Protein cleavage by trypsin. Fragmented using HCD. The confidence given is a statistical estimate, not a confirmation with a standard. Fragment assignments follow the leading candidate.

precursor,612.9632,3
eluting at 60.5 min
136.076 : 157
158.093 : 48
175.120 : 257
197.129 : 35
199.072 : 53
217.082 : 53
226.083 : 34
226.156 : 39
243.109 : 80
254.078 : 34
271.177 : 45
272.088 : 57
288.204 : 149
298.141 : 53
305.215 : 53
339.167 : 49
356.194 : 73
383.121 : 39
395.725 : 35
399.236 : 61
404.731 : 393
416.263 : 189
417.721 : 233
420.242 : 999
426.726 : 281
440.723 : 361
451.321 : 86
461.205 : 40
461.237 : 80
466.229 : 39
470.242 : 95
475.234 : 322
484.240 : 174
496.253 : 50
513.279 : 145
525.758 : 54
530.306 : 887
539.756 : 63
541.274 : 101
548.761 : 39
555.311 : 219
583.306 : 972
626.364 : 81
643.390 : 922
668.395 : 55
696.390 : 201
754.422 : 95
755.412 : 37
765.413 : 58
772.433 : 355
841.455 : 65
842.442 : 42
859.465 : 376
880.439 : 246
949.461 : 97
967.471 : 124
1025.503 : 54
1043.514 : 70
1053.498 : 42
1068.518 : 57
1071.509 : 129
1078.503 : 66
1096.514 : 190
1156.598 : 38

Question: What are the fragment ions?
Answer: {"136.076": "immonium Y", "158.093": "y1-NH3", "175.120": "y1", "199.072": "internal SE-H2O", "217.082": "internal SE", "243.109": "internal NQ", "271.177": "y2-NH3", "288.204": "y2", "305.215": "intact tag", "356.194": "internal LNQ", "399.236": "y3-NH3", "416.263": "y3", "420.242": "b1", "513.279": "y4-NH3", "530.306": "y4", "555.311": "a2", "583.306": "b2", "626.364": "y5-NH3", "643.390": "y5", "668.395": "a3", "696.390": "b3", "754.422": "y6-H2O", "755.412": "y6-NH3", "765.413": "b4-H3PO4", "772.433": "y6", "841.455": "y7-H2O", "842.442": "y7-NH3", "859.465": "y7", "880.439": "b5-H3PO4", "967.471": "b6-H3PO4", "1043.514": "y9-H3PO4", "1096.514": "b7-H3PO4", "1156.598": "y10-H3PO4"}

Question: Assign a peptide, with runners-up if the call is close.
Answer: [TMTpro]-DYLS[Phospho]DSELNQLR [confident, 99%]

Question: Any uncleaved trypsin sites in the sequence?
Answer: No.